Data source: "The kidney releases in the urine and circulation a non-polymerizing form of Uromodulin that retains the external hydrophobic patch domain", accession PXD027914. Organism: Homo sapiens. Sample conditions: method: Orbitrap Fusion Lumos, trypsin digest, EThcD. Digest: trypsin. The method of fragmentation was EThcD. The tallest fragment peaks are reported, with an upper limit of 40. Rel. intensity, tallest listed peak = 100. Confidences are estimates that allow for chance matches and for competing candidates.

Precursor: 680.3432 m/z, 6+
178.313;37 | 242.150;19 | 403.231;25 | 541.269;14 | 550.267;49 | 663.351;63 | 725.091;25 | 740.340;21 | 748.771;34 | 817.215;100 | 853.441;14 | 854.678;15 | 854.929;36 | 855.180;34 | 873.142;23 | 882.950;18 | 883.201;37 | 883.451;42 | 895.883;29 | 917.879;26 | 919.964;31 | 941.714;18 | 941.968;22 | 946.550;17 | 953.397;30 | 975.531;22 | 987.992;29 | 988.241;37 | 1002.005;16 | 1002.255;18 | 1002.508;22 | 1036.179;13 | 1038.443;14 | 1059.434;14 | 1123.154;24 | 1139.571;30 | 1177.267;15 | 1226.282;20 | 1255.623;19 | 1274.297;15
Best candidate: LQGSM[Oxidation]LKPSSLVVVHPLAKPGADPC[Carbamidomethyl]LYQNGGC[Carbamidomethyl]EHIC[Carbamidomethyl]K
Est. probability: 90%
Mods: oxidation on M5, carbamidomethylation on C25, carbamidomethylation on C32 and carbamidomethylation on C36
Molecular formula: C176H286N50O53S4
Theoretical neutral mass: 4076.0104 Da
Mass error: +1.3 ppm
Share of listed intensity explained: 31%
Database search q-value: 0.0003
Protein match: Pro-epidermal growth factor (EGF, P01133)
Measured neutral mass: 4076.016 Da
Residues the ladder does not order: L1-Q2, G3-S4, K7-S9, S10-K19, P20-G21, D23-E33, H34-K37
Interpreted peaks: y18++ at 1038.443; z4 at 541.269; z15++ at 917.879; z16++ at 953.397; b2 at 242.150; c4 at 403.231; c5 at 550.267; c6 at 663.351; c9 at 975.531; c21+++ at 725.091; c22+++ at 748.771; z9+H at 1059.434